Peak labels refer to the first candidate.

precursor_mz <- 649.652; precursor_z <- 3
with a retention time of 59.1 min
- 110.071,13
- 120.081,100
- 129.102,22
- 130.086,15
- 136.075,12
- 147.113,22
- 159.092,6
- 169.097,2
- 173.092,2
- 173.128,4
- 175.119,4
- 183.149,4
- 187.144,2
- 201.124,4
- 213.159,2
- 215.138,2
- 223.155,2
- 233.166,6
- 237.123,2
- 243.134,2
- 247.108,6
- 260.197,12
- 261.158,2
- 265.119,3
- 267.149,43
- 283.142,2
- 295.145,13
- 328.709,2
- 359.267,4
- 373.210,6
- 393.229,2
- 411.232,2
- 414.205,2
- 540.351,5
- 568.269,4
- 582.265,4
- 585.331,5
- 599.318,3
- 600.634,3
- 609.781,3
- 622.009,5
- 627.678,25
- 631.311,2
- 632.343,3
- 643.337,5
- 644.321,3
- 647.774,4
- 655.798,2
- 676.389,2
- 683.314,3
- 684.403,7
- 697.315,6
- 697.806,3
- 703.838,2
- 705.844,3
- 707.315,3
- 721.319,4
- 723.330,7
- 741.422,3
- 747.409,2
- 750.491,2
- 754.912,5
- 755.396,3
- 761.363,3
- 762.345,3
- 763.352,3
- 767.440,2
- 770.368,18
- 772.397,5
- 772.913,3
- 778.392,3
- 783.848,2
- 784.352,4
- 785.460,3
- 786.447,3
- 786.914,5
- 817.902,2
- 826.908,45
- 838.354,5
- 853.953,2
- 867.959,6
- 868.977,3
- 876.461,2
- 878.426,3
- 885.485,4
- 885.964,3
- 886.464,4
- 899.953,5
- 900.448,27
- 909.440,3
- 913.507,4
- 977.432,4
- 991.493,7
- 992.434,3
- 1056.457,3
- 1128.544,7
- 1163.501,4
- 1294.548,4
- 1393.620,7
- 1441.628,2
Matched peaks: 147.113 [y1 +K], 260.197 [y2 +L], 359.267 [y3 +V], 676.389 [y5 +WM], 876.461 [y7 +EA], 991.493 [y8 +D], 1128.544 [y9 +H], 705.844 [y12^2 +N(-nh3)GK], 770.368 [y13^2 +E], 826.908 [y14^2 +L], 900.448 [y15^2 +F], 600.634 [y15^3], 295.145 [b2 +FF], 129.102 [y1-18], 130.086 [y1-17], 761.363 [y13-18^2], 817.902 [y14-18^2], 267.149 [a2], 213.159 [int(VL)], 215.138 [int(LE-28)], 233.166 [int(FL-28)], 243.134 [int(LE)], 261.158 [int(FL)], 283.142 [int(N(-nh3)GK)], 110.071 [imm. H], 120.081 [imm. F], 159.092 [imm. W]
First choice: FFLEN(-nh3)GKHDEAWMVLK
Probability: 70%
Next best: none of these (30%)

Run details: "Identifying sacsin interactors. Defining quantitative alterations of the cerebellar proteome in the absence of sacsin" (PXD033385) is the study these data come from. Species in the dataset: Homo sapiens and Mus musculus. Proteins were digested with trypsin. The data were collected using HCD fragmentation.